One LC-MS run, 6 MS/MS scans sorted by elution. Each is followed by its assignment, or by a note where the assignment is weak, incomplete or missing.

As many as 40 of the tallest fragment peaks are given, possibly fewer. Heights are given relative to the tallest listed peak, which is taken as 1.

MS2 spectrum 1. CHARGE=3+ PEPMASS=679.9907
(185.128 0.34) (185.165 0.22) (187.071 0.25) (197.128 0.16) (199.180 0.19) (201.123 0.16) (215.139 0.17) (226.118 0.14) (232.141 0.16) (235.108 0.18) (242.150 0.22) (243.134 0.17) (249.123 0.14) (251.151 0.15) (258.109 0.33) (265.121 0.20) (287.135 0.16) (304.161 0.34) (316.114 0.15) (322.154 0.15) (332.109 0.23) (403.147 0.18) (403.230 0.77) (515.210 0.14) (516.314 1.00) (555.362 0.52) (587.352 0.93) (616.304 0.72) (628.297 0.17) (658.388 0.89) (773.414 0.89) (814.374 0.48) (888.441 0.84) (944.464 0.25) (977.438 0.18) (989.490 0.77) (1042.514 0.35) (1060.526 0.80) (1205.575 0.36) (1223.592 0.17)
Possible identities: {"LAGEEQWYATDDAALVER picked at isotope +1": "99%"}
Peak identities: 185.128 b2 | 187.071 int. GE | 235.108 int. YA | 242.150 b3 | 258.109 int. EQ | 287.135 y2-NH3 | 304.161 y2 | 316.114 int. GEE | 332.109 int. TDD | 403.147 int. ATDD | 403.230 y3 | 516.314 y4 | 587.352 y5 | 628.297 b6 | 658.388 y6 | 773.414 y7 | 814.374 b7 | 888.441 y8 | 977.438 b8 | 989.490 y9 | 1042.514 y10-H2O | 1060.526 y10 | 1205.575 y11-H2O | 1223.592 y11

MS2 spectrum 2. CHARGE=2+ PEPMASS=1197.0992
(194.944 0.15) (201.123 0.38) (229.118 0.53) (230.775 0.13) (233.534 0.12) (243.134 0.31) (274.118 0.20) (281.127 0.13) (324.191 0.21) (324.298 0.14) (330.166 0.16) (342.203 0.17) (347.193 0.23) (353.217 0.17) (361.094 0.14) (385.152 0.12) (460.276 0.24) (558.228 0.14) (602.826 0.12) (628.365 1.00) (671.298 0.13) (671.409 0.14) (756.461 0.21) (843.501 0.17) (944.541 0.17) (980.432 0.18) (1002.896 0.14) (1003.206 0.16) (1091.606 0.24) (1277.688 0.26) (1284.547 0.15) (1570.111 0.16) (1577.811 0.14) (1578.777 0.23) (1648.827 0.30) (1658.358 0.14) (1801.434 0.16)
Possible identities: {"EVLESWANGEWFTSKPALAEK picked at isotope +1": "98%"}
Peak identities: 201.123 a2 | 229.118 b2 | 243.134 int. LE | 274.118 int. SW | 324.191 b3-H2O | 330.166 y3-NH3 | 342.203 b3 | 347.193 y3 | 353.217 int. PALA | 460.276 y4 | 628.365 y6 | 756.461 y7 | 843.501 y8 | 944.541 y9 | 1091.606 y10 | 1277.688 y11 | 1284.547 b11-NH3 | 1577.811 y14 | 1648.827 y15

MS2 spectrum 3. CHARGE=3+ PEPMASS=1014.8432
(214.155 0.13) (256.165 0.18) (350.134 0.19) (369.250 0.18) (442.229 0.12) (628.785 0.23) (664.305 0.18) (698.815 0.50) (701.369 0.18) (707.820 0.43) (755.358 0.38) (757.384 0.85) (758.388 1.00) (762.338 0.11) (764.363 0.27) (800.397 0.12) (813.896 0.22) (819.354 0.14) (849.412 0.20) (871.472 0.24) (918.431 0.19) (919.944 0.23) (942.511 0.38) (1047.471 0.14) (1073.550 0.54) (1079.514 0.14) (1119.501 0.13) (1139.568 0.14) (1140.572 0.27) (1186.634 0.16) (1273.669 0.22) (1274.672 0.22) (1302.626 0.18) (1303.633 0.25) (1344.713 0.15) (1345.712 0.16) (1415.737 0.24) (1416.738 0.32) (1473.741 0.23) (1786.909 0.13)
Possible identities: {"GEYVVADRDNHASLVAASIMAIGGGANQVR picked at isotope +1": "99%"}
Peak identities: 350.134 b3 | 628.785 b11 2+ | 664.305 b12 2+ | 698.815 b13-H2O 2+ | 701.369 y7 | 707.820 b13 2+ | 755.358 b14-H2O 2+ | 758.388 y8 | 764.363 b14 2+ | 813.896 b15 2+ | 849.412 b16 2+ | 871.472 y9 | 919.944 b18-NH3 2+ | 942.511 y10 | 1073.550 y11 | 1119.501 b10 | 1186.634 y12 | 1273.669 y13 | 1274.672 y13 iso1 | 1344.713 y14 | 1345.712 y14 iso1 | 1415.737 y15 | 1416.738 y15 iso1

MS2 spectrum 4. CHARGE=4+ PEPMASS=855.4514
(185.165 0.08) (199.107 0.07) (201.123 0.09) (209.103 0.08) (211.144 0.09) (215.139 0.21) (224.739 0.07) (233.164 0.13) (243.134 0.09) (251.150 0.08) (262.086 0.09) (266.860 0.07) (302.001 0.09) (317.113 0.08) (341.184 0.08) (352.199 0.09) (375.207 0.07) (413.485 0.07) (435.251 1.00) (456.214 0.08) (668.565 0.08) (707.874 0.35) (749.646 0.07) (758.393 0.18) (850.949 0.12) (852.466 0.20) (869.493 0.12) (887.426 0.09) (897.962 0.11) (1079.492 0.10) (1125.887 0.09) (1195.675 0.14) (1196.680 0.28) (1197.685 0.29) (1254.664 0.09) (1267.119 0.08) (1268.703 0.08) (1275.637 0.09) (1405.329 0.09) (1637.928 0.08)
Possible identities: {"ELWDETRIPLLEQAAHTPSFVDPTGRPVSR picked at isotope +1": "60%", "none of these": "40%"}
Peak identities: 199.107 int. TP | 209.103 int. AH | 211.144 int. IP | 215.139 a2 | 243.134 b2 | 435.251 y8 2+ | 707.874 y13 2+ | 758.393 y14 2+ | 852.466 y8-NH3 | 869.493 y8 | 897.962 y17 2+

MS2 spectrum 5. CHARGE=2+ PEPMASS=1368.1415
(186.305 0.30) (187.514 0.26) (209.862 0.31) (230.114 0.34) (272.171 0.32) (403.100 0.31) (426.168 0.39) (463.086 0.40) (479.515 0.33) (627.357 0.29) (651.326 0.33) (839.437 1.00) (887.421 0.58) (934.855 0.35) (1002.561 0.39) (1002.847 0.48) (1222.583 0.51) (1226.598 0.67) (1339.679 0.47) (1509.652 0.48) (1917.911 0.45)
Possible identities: {"YDFVVLFDVQDGNPNGDPDAGNLPR picked at isotope +1": "60%", "YDFVVLFDVQDGN[+0.9840]PNGDPDAGNLPR": "30%"}
Deamidation and a 13C precursor both add about 1 Da.
Peak identities for the first candidate: 272.171 y2 | 426.168 b3 | 627.357 y6 | 839.437 y8 | 1222.583 y12 | 1226.598 b10

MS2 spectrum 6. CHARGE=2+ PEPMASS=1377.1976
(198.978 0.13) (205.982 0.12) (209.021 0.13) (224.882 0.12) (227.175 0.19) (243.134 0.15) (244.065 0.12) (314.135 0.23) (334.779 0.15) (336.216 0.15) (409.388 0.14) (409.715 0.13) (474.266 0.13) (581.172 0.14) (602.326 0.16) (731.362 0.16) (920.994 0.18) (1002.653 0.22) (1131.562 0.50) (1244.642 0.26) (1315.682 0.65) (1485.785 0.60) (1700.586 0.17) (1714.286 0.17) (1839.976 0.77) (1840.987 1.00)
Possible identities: {"ILEEDPDTPGSLGIAISEAIEQAVER picked at isotope +1": "90%"}
Peak identities: 227.175 b2 | 243.134 int. LE | 314.135 int. PDT | 474.266 y4 | 602.326 y5 | 731.362 y6 | 1131.562 y10 | 1244.642 y11 | 1315.682 y12 | 1485.785 y14 | 1839.976 y18 | 1840.987 y18 iso1

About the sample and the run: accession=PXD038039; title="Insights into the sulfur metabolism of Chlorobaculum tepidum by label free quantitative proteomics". Sample source (organism): Chlorobaculum tepidum TLS. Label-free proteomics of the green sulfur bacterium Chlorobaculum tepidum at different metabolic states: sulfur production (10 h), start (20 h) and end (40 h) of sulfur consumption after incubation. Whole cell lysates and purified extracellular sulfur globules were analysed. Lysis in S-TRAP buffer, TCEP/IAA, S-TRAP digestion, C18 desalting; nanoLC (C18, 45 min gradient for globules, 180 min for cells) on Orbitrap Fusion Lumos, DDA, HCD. The sample was digested using trypsin. Tandem mass spectra were obtained by HCD.